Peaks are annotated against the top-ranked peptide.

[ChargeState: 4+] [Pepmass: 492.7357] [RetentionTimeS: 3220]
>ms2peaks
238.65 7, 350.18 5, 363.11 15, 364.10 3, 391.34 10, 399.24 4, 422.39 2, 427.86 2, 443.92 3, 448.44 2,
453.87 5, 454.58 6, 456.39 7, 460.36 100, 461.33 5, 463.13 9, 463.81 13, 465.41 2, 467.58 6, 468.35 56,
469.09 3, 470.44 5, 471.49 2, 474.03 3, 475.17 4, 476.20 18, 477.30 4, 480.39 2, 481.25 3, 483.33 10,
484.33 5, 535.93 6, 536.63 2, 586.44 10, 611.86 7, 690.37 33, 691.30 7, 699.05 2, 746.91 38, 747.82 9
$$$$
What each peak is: 363.11 [y3]; 476.20 [y4]; 586.44 [y10++]; 391.34 [y10+++]; 690.37 [b12++]; 746.91 [b13++]; 350.18 [b7-H3PO4++]; 468.35 [precursor-H3PO4++++]; 364.10 [y3 M+1]; 477.30 [y4 M+1]
Candidates:
* GKEDEGT(+79.97)PIKEDIITDK, high
Modifications: phosphorylation on T7
Formula: C80H135N20O35P
Calculated mass: 1966.9136 Da
Explained intensity: 44%
From protein: Sodium channel protein type 2 subunit alpha (Scn2a, B1AWN6)
Location: 1938-1954

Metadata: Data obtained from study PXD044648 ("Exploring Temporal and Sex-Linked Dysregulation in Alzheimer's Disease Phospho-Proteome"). Derived from Mus musculus. The sample: material: hippocampus; time: 9 months of age; extract: TiO2-enriched phosphopeptides. Protein cleavage by trypsin. The spectra come from LTQ Orbitrap Elite, and fragmentation was by CID. The fragment scans are low resolution (about ±0.5 m/z).